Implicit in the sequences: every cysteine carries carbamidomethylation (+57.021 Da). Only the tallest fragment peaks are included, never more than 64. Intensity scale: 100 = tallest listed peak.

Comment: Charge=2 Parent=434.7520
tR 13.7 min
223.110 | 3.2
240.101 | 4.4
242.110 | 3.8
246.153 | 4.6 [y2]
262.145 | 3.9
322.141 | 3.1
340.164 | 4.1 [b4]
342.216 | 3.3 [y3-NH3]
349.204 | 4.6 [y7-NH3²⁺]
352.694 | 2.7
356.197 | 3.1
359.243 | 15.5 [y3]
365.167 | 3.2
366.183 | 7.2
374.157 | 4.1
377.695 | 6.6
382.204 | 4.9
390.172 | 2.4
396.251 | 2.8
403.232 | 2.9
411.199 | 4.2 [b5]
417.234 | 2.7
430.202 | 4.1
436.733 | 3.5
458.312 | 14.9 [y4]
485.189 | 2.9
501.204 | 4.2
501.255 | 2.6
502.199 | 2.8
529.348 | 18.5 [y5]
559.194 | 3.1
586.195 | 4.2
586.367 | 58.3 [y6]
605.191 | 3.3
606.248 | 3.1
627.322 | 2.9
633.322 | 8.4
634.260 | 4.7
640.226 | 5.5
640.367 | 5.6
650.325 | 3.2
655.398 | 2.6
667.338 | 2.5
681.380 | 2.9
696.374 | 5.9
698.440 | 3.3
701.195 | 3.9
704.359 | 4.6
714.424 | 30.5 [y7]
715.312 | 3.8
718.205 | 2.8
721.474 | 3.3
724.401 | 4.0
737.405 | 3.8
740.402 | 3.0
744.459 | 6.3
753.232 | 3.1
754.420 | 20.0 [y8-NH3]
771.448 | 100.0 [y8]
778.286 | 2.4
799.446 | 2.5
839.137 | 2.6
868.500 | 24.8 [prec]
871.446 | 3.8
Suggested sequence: PGQGAVIAR
How sure: secure
Mods: none
Elemental formula: C37H65N13O11
Error: -3.7 ppm
Matched intensity: 61%
Cleavages seen: 7 of 8
From protein: Large ribosomal subunit protein uL2 (rplB, A5FMZ7)
Position in protein: 148-156
Observed mass: 867.489 Da

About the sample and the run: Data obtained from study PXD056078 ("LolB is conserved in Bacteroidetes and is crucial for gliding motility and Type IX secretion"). Species of origin: Flavobacterium johnsoniae. Enzyme used for proteolysis: trypsin. Recorded on timsTOF Pro.